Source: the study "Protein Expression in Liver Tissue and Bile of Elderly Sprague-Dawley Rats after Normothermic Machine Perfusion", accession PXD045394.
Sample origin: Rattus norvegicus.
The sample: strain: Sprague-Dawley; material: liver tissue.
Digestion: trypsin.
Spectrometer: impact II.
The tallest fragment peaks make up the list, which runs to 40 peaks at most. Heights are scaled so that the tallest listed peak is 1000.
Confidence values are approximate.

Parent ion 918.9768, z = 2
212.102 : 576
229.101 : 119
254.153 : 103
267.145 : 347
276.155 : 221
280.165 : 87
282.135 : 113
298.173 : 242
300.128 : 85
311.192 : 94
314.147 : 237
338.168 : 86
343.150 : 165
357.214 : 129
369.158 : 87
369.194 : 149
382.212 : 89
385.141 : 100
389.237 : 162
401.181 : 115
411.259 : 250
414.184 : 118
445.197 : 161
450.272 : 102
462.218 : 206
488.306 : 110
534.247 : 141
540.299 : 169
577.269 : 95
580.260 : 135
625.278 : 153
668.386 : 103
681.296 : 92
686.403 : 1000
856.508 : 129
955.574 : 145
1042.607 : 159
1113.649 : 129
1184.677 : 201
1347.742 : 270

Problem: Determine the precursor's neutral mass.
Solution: First m/z − 1.00728, then × 2: 1835.939 Da.

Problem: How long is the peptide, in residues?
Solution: 18 amino acid residues.

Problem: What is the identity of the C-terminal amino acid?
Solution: The residue is lysine (K).

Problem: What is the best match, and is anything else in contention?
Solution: GGPMFYAASVGLPTVLEK [99%]

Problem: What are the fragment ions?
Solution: 212.102: b3; 276.155: y2; 280.165: internal PTV-H2O; 298.173: internal PTV; 389.237: y3; 411.259: internal LPTV; 488.306: y4; 540.299: internal PTVLE; 668.386: y6-H2O; 686.403: y6; 856.508: y8; 955.574: y9; 1042.607: y10; 1113.649: y11; 1184.677: y12; 1347.742: y13

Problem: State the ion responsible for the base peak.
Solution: m/z 686.403 is y6: the last 6 residues (PTVLEK), charge 1+.

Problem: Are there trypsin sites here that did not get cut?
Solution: Zero missed sites.

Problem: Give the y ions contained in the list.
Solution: y2, y3, y4, y6, y8, y9, y10, y11, y12 and y13.